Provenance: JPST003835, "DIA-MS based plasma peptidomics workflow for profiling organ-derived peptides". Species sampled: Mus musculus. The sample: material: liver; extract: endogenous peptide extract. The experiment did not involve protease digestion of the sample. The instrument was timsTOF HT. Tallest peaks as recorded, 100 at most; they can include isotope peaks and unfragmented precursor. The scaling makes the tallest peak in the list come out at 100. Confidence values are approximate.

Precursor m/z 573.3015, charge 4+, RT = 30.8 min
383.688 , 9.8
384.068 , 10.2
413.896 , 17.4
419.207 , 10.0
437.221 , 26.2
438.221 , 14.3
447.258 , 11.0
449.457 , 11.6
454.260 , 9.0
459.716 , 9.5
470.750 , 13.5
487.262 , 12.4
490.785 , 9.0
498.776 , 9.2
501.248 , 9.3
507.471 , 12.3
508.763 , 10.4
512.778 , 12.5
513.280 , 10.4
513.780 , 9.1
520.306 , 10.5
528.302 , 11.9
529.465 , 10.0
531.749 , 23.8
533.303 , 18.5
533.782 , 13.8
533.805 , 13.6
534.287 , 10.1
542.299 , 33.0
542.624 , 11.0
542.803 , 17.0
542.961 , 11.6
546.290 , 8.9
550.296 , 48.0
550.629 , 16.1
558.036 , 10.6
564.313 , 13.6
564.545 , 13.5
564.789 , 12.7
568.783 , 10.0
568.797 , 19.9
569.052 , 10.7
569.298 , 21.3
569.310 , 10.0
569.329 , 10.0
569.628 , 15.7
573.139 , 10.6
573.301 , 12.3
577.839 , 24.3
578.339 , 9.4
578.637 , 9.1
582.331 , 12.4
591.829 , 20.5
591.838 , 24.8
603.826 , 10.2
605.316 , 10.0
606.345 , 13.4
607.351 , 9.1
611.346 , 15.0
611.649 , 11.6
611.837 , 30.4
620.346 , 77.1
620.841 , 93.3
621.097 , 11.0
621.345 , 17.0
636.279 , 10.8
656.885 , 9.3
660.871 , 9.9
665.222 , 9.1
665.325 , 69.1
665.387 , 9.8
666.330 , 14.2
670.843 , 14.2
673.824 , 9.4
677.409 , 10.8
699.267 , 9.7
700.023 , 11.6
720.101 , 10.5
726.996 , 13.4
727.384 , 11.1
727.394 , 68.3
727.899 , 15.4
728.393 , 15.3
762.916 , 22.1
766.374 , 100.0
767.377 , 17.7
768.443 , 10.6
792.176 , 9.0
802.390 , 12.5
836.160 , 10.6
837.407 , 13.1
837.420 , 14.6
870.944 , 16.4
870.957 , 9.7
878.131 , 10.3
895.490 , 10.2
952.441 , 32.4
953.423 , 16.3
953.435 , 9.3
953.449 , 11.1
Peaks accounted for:
y3 437.221
y4 550.296
y5 665.325
y6 766.374
y6++ 383.688
y7 837.407
y7++ 419.207
y8 952.441
b9++ 498.776
b10++ 542.299
b11++ 591.829
b12++ 620.346
b12+++ 413.896
b14++ 727.394
b15++ 762.916
b16+++ 542.624
b17++ 870.944
b10-H2O++ 533.303
b10-NH3++ 533.782
b12-H2O++ 611.346
b12-NH3++ 611.837
b13-H2O++ 660.871
precursor-H2O++++ 568.797
precursor-NH3++++ 569.052
precursor++++ 573.301
y3 M+1 438.221
b10-H2O++ M+1 533.805
b10-NH3++ M+1 534.287
b10++ M+1 542.803
b16+++ M+1 542.961
precursor-NH3++++ M+1 569.298
y5 M+1 666.330
b14++ M+1 727.899
y6 M+1 767.377
y8 M+1 953.449
Assignment: QRTNPKGTISVGVDATDLFDR
Confidence in the match: firm, 99%
PTMs: none; Precursor error: +2.4 ppm; Matched intensity: 50%; Bonds covered: 10 of 20; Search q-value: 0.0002; Organism: Mus musculus; Precursor neutral mass: 2289.177 Da; Stretches of unproven order: Q1-I9, F19-R21